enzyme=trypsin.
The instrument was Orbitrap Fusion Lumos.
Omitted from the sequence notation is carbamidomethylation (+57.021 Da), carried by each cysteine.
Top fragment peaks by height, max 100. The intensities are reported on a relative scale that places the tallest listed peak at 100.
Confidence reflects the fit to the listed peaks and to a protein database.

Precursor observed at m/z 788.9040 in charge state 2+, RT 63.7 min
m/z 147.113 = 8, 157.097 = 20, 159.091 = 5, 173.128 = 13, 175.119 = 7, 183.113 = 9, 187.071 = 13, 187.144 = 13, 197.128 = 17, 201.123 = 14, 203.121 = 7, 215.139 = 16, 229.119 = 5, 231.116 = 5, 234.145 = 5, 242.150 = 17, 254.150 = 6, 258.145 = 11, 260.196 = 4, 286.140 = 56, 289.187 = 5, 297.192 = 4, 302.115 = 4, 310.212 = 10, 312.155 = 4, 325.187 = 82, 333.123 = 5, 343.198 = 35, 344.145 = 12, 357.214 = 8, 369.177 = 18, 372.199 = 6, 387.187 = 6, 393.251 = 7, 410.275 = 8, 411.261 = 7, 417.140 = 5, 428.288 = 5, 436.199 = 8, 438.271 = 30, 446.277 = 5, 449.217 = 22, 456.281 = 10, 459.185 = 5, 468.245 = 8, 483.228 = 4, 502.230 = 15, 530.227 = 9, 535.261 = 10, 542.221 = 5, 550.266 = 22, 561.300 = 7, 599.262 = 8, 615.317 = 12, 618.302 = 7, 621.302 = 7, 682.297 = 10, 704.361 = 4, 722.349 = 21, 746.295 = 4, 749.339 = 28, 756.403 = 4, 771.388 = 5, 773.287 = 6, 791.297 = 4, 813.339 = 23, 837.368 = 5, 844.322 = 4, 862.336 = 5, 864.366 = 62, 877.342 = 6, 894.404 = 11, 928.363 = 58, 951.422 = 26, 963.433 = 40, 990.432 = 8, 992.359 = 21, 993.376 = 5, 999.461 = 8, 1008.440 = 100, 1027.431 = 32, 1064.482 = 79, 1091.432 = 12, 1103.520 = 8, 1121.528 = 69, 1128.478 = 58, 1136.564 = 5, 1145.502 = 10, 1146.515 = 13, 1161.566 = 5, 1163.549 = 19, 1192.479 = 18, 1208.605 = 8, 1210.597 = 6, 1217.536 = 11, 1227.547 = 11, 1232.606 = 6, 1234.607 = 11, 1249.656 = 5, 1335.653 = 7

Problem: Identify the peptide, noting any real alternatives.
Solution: GAITIIGGGDTATCAAK
Assignment confidence: high, 99%

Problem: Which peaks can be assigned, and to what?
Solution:
m/z 147.113: y1
m/z 201.123: y2-17
m/z 242.150: b3
m/z 289.187: y3
m/z 325.187: b4-18
m/z 333.123: int(ATC)
m/z 343.198: b4
m/z 428.288: a5
m/z 438.271: b5-18
m/z 449.217: y4
m/z 456.281: b5
m/z 550.266: y5
m/z 621.302: y6
m/z 722.349: y7
m/z 837.368: y8
m/z 894.404: y9
m/z 951.422: y10
m/z 990.432: y11-18
m/z 1008.440: y11
m/z 1103.520: y12-18
m/z 1121.528: y12
m/z 1234.607: y13
m/z 1335.653: y14
Probably co-isolated: VGEVTVDMM[+15.9949]YGGM[+15.9949]R, charge 2, m/z 788.84; its peaks: b2 157.097, y1 175.119, b3 286.140, y4 436.199, y5 599.262, y6 746.295, y8 992.359, y9 1091.432, y10 1192.479